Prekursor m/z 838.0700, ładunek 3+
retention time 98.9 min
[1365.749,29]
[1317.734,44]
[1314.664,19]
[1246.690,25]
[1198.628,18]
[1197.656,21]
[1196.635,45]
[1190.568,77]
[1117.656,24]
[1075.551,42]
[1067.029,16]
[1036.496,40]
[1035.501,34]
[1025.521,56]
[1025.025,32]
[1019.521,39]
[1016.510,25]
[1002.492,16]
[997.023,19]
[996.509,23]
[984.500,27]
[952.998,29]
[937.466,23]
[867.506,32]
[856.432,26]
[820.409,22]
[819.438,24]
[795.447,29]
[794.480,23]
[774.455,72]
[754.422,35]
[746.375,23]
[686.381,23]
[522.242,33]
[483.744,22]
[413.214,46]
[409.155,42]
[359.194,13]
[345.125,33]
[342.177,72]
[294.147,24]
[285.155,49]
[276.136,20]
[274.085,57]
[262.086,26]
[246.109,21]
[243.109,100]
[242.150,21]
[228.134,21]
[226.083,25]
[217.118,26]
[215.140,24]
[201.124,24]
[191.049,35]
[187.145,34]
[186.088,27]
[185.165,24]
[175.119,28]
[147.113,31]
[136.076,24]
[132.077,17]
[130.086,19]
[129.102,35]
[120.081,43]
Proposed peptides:
* [Carbamyl]-M[Oxidation]TATGSGENSTVAEHLIAQHSAIK (fairly confident, 90%)
Modifications: carbamylation on the N-terminus and oxidation on M1 | Formula: C103H170N32O39S | Error: -5.6 ppm | Matched intensity: 32% | Bonds covered: 11 of 23 | From protein: COP9 signalosome complex subunit 6 (COPS6, Q7L5N1) | Protein positions: 206-229 | Organism: Homo sapiens
Fragment annotation: 129.10 [y(1)-H2O]; 130.09 [y(1)-NH3]; 147.11 [y(1)]; 191.05 [b(1)]; 201.12 [y(4)-NH3²⁺]; 246.11 [int TGS]; 274.09 [b(2)-H2O]; 345.13 [b(3)-H2O]; 359.19 [int STVA]; 754.42 [y(7)]; 867.51 [y(8)]; 953.00 [y(18)²⁺]; 996.51 [y(19)²⁺]; 1016.51 [y(20)-NH3²⁺]; 1025.03 [y(20)²⁺]; 1025.52 [y(20)²⁺ 13C]; 1067.03 [y(21)-NH3²⁺]; 1075.55 [y(21)²⁺]; 1117.66 [y(10)]; 1246.69 [y(11)]; 1317.73 [y(12)]

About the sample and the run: The sample material stems from Homo sapiens. Experimental condition: run type: fraction series; strain: HEK293; material: cells; dose: 250 µg peptide; fraction: 04. The digestion used trypsin. Ion dissociation was performed by HCD.